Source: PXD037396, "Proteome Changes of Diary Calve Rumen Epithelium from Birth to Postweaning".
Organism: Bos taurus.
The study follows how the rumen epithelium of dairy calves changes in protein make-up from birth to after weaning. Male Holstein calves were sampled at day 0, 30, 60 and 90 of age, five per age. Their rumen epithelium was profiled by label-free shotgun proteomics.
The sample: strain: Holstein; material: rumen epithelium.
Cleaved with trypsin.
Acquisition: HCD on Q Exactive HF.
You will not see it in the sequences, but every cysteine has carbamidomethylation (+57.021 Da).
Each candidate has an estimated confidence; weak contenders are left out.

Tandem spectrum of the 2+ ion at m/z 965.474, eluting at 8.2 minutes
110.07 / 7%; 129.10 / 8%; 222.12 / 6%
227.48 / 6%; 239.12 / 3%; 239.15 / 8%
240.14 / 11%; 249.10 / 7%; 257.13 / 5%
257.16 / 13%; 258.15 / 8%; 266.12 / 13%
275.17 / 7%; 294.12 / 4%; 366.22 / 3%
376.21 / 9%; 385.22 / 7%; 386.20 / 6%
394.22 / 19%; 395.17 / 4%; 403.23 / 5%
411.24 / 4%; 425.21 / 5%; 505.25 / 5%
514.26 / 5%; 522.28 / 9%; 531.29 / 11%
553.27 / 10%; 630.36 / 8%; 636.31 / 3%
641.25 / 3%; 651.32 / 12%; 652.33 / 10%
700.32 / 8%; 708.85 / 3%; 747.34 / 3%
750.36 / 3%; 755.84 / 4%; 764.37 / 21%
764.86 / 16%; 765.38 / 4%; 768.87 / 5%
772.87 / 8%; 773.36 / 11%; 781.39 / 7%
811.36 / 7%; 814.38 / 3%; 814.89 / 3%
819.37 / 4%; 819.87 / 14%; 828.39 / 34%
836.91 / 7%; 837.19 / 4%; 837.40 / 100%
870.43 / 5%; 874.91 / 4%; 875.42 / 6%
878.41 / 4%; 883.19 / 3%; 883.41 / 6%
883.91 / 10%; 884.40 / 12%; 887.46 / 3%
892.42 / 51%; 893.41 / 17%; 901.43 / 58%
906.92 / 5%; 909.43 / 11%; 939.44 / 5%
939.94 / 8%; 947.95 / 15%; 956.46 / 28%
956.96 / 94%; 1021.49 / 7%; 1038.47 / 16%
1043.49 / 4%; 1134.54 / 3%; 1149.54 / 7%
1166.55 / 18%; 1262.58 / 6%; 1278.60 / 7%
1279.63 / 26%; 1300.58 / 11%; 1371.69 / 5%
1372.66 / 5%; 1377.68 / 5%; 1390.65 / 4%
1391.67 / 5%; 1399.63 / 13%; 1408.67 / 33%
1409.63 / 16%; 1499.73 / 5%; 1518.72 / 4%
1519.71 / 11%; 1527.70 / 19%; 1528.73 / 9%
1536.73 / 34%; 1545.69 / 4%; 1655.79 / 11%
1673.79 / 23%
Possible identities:
#1 KQHQELQEQEVQQQK with a sodium ion in place of a proton (+21.982 Da) (unlocalised): 0.90
Protein match: IVL protein (IVL, A6QNU2)
Species: Bos taurus
Observed mass: 1928.933 Da
Assigned peaks:
275.17	y2
403.23	y3
531.29	y4
630.36	y5
781.39	y6
909.43	y7
1038.47	y8
1166.55	y9
1279.63	y10
1408.67	y11
1536.73	y12
768.87	y12²⁺
1673.79	y13
837.40	y13²⁺
901.43	y14²⁺
257.16	b2
394.22	b3
522.28	b4
651.32	b5
1021.49	b8
1300.58	b10
1399.63	b11
700.32	b11²⁺
1527.70	b12
764.37	b12²⁺
1655.79	b13
828.39	b13²⁺
892.42	b14²⁺
129.10	y1-H2O
258.15	y2-NH3
385.22	y3-H2O
386.20	y3-NH3
514.26	y4-NH3
1262.58	y10-NH3
1390.65	y11-H2O
1391.67	y11-NH3
1518.72	y12-H2O
1519.71	y12-NH3
239.15	b2-H2O
240.14	b2-NH3
376.21	b3-H2O
505.25	b4-NH3
875.42	b7-NH3
755.84	b12-NH3²⁺
819.37	b13-H2O²⁺
819.87	b13-NH3²⁺
883.41	b14-H2O²⁺
883.91	b14-NH3²⁺
366.22	a3
1499.73	a12
956.46	p-H2O²⁺
956.96	p-NH3²⁺
257.13	int(QQ)
266.12	int(QH)
395.17	int(HQE)
110.07	imm(H)